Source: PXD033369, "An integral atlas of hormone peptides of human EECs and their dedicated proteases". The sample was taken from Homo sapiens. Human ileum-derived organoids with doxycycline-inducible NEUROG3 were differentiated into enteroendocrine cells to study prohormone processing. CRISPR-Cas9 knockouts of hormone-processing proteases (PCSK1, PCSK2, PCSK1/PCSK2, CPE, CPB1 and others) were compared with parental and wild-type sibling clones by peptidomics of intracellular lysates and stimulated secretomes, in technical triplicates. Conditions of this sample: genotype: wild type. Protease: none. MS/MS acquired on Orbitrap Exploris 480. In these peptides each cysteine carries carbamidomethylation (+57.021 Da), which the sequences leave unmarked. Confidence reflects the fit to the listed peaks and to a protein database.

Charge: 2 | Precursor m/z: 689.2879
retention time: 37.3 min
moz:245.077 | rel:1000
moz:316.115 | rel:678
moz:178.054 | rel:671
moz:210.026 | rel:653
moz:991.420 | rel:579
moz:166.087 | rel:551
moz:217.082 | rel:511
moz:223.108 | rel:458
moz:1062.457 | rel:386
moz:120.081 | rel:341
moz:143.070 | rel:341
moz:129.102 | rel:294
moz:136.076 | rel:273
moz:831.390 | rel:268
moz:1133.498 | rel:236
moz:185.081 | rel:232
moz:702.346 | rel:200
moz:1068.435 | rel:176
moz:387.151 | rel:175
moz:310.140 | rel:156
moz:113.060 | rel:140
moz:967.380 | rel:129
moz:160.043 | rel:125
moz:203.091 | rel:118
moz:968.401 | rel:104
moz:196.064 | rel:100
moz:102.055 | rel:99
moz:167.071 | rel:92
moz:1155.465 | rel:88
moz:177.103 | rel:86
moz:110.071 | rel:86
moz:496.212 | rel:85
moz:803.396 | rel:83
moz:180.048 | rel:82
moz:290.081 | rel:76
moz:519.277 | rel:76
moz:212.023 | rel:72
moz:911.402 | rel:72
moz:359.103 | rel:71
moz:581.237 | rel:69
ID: DEAACEKYTSGF, probability 0.99
Mods: only the fixed ones
Calculated mass: 1376.5554 Da
Mass error: +4.2 ppm
Explained intensity: 65%
Backbone bonds with an ion: 9 of 11
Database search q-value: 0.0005
Species: Homo sapiens
Peaks accounted for:
moz:245.077 | rel:1000 | assignment:b2
moz:316.115 | rel:678 | assignment:b3
moz:178.054 | rel:671 | assignment:unassigned
moz:210.026 | rel:653 | assignment:unassigned
moz:991.420 | rel:579 | assignment:y8
moz:166.087 | rel:551 | assignment:y1
moz:217.082 | rel:511 | assignment:a2
moz:223.108 | rel:458 | assignment:y2
moz:1062.457 | rel:386 | assignment:y9
moz:120.081 | rel:341 | assignment:Imm-F
moz:143.070 | rel:341 | assignment:unassigned
moz:129.102 | rel:294 | assignment:unassigned
moz:136.076 | rel:273 | assignment:Imm-Y
moz:831.390 | rel:268 | assignment:y7
moz:1133.498 | rel:236 | assignment:y10
moz:185.081 | rel:232 | assignment:unassigned
moz:702.346 | rel:200 | assignment:y6
moz:1068.435 | rel:176 | assignment:b9
moz:387.151 | rel:175 | assignment:b4
moz:310.140 | rel:156 | assignment:y3
moz:113.060 | rel:140 | assignment:unassigned
moz:967.380 | rel:129 | assignment:b8
moz:160.043 | rel:125 | assignment:unassigned
moz:203.091 | rel:118 | assignment:unassigned
moz:968.401 | rel:104 | assignment:unassigned
moz:196.064 | rel:100 | assignment:unassigned
moz:102.055 | rel:99 | assignment:Imm-E
moz:167.071 | rel:92 | assignment:unassigned
moz:1155.465 | rel:88 | assignment:b10
moz:177.103 | rel:86 | assignment:unassigned
moz:110.071 | rel:86 | assignment:unassigned
moz:496.212 | rel:85 | assignment:y8²⁺
moz:803.396 | rel:83 | assignment:unassigned
moz:180.048 | rel:82 | assignment:unassigned
moz:290.081 | rel:76 | assignment:CE internal
moz:519.277 | rel:76 | assignment:unassigned
moz:212.023 | rel:72 | assignment:unassigned
moz:911.402 | rel:72 | assignment:unassigned
moz:359.103 | rel:71 | assignment:unassigned
moz:581.237 | rel:69 | assignment:CEKY internal